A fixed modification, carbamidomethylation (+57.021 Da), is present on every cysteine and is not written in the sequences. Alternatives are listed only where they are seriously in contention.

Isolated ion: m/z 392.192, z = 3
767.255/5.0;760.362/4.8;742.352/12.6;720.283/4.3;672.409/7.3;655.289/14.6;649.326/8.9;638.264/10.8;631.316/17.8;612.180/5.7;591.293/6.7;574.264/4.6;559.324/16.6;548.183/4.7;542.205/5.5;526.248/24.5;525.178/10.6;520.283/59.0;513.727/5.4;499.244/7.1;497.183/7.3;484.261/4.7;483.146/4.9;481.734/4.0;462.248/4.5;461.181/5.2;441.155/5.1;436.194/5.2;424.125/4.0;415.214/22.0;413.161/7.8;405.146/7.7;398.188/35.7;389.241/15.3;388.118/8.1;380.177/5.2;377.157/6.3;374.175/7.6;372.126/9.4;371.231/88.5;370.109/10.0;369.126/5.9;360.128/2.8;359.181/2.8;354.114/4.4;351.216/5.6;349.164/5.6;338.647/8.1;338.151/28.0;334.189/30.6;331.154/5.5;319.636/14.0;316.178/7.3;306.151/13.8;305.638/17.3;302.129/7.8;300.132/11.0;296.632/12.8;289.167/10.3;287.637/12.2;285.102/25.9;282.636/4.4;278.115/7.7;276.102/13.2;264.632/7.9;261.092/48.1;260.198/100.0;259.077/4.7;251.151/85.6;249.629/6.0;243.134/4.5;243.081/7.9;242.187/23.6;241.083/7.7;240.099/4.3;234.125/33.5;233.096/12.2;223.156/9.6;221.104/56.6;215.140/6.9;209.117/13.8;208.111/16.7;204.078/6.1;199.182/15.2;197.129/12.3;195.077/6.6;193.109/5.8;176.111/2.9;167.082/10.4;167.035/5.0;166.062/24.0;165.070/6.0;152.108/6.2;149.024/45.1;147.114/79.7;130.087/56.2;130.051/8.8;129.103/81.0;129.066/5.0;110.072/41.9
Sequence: IHM[Oxidation]QEMELK
Chance of being right: 0.99
Mods: oxidation on M3 | Formula: C49H83N13O16S2 | Calculated mass: 1173.5522 Da | Intensity explained: 59% | Bond coverage: 7 of 8 | Taxon: Homo sapiens | Measured neutral mass: 1173.554 Da | Order not shown by the fragments: I1-H2
What each peak is: 110.072 H immonium, 129.103 y1-H2O, 130.087 y1-NH3, 147.114 y1, 215.140 EL-CO internal, 223.156 a2, 233.096 EM-CO internal, 242.187 y2-H2O, 243.081 EM-H2O internal, 243.134 EL internal, 251.151 b2, 260.198 y2, 261.092 EM internal, 276.102 M[Oxidation]Q internal, 285.102 HM[Oxidation] internal, 319.636 b5-NH3(2+), 334.189 b3-CH4SO, 371.231 y3-H2O, 374.175 MEL internal, 380.177 b3-H2O, 389.241 y3, 398.188 b3, 405.146 M[Oxidation]QE internal, 413.161 HM[Oxidation]Q internal, 462.248 b4-CH4SO, 520.283 y4, 526.248 b4, 542.205 HM[Oxidation]QE internal, 591.293 b5-CH4SO, 631.316 y5-H2O, 638.264 b5-NH3, 649.326 y5, 655.289 b5, 760.362 y6-NH3

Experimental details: Origin (species): Homo sapiens. Enzyme used for proteolysis: trypsin. Peptides were fragmented with HCD.